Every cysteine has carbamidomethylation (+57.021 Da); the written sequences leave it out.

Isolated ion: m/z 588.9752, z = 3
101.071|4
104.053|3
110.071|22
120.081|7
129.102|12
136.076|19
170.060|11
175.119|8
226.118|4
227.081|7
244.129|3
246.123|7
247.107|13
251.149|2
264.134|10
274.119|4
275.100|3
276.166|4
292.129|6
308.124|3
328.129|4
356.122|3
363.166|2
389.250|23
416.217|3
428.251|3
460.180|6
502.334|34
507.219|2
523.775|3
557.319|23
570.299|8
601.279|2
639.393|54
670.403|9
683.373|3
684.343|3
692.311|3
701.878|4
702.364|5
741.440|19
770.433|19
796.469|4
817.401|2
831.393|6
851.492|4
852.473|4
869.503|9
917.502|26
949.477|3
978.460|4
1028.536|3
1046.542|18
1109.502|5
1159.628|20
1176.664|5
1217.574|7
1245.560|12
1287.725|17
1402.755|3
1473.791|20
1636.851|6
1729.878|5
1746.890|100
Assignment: QYADKLEFMHILTR (99%)
Mods: none | Elemental formula: C80H125N21O22S | Theoretical neutral mass: 1763.9029 Da | Intensity explained: 57% | Cleavages seen: 13 of 13 | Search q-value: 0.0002 | Measured neutral mass: 1763.904 Da
Ions assigned: 175.119 [y1 +R], 276.166 [y2 +T], 389.250 [y3 +L], 502.334 [y4 +I], 639.393 [y5 +H], 770.433 [y6 +M], 917.502 [y7 +F], 1046.542 [y8 +E], 523.775 [y8++], 1159.628 [y9 +L], 1287.725 [y10 +K], 1402.755 [y11 +D], 701.878 [y11++], 1473.791 [y12 +A], 1636.851 [y13 +Y], 292.129 [b2 +QY], 363.166 [b3 +A], 1028.536 [y8-H2O], 274.119 [b2-H2O], 275.100 [b2-NH3], 460.180 [b4-H2O], 831.393 [b7-NH3], 978.460 [b8-NH3], 1109.502 [b9-NH3], 1245.560 [b10-H2O], 101.071 [a1], 264.134 [a2], 244.129 [DK internal], 251.149 [HI internal], 428.251 [ADKL internal], 104.053 [immonium M], 110.071 [immonium H], 120.081 [immonium F], 136.076 [immonium Y]

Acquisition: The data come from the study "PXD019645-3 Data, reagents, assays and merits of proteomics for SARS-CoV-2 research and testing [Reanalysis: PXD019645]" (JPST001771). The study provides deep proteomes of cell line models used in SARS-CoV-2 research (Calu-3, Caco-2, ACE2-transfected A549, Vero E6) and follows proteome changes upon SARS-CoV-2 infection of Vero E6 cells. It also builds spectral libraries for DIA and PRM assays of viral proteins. Cell lysates digested, peptides fractionated into many fractions (possibly stable isotope labelled), analysed by LC-MS/MS on an Orbitrap Fusion Lumos; reanalysed with MaxQuant. Enzymatic digestion was performed using trypsin. The mass spectrometer used for acquisition was Orbitrap Fusion Lumos.